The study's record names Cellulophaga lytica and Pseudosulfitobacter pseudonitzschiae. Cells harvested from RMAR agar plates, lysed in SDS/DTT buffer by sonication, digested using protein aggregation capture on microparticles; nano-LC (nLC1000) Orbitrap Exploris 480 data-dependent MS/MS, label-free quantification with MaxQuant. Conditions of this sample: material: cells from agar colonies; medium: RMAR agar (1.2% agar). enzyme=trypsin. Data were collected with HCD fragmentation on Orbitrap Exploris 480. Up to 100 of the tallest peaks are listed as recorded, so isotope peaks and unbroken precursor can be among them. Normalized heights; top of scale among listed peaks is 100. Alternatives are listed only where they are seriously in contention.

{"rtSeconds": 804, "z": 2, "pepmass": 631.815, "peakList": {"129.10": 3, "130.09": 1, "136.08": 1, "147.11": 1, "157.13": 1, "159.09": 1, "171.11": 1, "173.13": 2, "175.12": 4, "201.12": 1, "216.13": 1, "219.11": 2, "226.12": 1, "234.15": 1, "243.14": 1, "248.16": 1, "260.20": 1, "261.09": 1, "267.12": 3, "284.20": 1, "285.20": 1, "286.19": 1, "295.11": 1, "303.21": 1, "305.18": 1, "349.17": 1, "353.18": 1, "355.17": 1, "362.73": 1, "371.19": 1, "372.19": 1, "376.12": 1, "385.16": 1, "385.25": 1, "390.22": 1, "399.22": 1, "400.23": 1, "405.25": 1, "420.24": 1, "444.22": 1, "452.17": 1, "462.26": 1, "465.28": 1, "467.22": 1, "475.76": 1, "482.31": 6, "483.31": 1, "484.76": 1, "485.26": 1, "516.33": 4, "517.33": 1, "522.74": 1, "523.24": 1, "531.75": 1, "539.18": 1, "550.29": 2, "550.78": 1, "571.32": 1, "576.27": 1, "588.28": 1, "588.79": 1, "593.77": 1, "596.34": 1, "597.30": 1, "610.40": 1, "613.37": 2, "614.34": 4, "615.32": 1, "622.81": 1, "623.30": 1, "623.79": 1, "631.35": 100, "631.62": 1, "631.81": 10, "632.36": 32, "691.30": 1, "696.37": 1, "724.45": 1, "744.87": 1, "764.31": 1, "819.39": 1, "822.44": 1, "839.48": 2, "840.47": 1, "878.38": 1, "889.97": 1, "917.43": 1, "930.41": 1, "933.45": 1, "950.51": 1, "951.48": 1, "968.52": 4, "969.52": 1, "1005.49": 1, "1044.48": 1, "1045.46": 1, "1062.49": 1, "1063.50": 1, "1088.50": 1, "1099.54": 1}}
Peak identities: 175.12 (y1) | 385.25 (y3) | 482.31 (y4) | 610.40 (y5) | 724.45 (y6) | 362.73 (y6^2) | 839.48 (y7) | 420.24 (y7^2) | 968.52 (y8) | 484.76 (y8^2) | 1099.54 (y9) | 550.29 (y9^2) | 295.11 (b2) | 539.18 (b4) | 878.38 (b7) | 1088.50 (b9) | 465.28 (y4-17) | 822.44 (y7-17) | 950.51 (y8-18) | 951.48 (y8-17) | 475.76 (y8-18^2) | 764.31 (b6-17) | 267.12 (a2) | 622.81 (precursor-18^2) | 623.30 (precursor-17^2) | 243.14 (int NK) | 261.09 (int ME) | 376.12 (int MED) | 136.08 (Y immonium) | 485.26 (y8^2 iso1) | 623.79 (precursor-17^2 iso1) | 840.47 (y7 iso1) | 969.52 (y8 iso1)
Best hit: YMEDNKPPIR
Certainty: very strong
Mods: none; Chemical formula: C55H87N15O17S; Theoretical neutral mass: 1261.6125 Da; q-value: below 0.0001; Protein match: Phenylalanine--tRNA ligase alpha subunit (pheS, F0RFN1); Position in protein: 184-193; Species: Cellulophaga lytica